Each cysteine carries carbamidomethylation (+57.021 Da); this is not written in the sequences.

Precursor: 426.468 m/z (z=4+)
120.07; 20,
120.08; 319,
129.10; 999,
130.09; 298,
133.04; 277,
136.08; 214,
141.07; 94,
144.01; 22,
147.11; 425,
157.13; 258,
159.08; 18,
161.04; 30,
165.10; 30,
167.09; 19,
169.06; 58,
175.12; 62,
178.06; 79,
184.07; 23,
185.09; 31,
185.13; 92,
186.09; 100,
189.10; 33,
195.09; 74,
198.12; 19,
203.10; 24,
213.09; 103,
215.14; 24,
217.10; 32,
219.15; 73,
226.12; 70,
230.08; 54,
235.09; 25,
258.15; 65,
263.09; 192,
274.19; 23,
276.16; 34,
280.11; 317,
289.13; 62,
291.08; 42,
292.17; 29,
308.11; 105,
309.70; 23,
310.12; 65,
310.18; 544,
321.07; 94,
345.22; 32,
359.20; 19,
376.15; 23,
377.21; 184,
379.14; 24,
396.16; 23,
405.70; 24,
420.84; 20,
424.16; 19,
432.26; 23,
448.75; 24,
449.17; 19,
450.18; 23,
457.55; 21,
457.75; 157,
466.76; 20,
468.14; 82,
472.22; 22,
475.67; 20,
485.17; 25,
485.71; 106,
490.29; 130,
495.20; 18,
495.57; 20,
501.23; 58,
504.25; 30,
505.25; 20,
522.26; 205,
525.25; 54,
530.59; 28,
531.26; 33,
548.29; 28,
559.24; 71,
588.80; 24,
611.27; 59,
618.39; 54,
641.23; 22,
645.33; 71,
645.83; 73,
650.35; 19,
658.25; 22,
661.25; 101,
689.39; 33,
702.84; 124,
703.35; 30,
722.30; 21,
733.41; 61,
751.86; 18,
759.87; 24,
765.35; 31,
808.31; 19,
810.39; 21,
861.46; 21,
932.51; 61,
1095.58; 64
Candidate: LANDGHYAQDKITEK
Assignment confidence: very strong
Other candidates: none
PTMs: none
Formula: C73H115N21O26
Calculated mass: 1701.8322 Da
Intensity explained: 44%
Backbone bonds with an ion: 13 of 14
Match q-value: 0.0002
Protein: Spectrin beta chain (NEMVEDRAFT_v1g165235, A7S1C0)
Species: Nematostella vectensis
Measured neutral mass: 1701.843 Da
Residues the ladder does not order: G5-H6
Peak identities: 147.11 = y1 | 276.16 = y2 | 377.21 = y3 | 189.10 = y3^2 | 490.29 = y4 | 618.39 = y5 | 309.70 = y5^2 | 733.41 = y6 | 861.46 = y7 | 932.51 = y8 | 466.76 = y8^2 | 1095.58 = y9 | 548.29 = y9^2 | 645.33 = y11^2 | 702.84 = y12^2 | 759.87 = y13^2 | 530.59 = y14^3 | 185.13 = b2 | 129.10 = y1-H2O | 130.09 = y1-NH3 | 258.15 = y2-H2O | 457.75 = y8-H2O^2 | 157.13 = a2 | 310.12 = internal-DGH | 424.16 = internal-NDGH | 136.08 = Imm-Y | 645.83 = y11^2 M+1

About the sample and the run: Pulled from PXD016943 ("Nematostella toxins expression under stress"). This sample is of Nematostella vectensis origin. Conditions of this sample: material: whole polyps (3 females pooled); strain: North Carolina population; treatment: control (20 °C, normal conditions). Proteolytic enzyme: trypsin. Spectra from Q Exactive, fragmentation method HCD.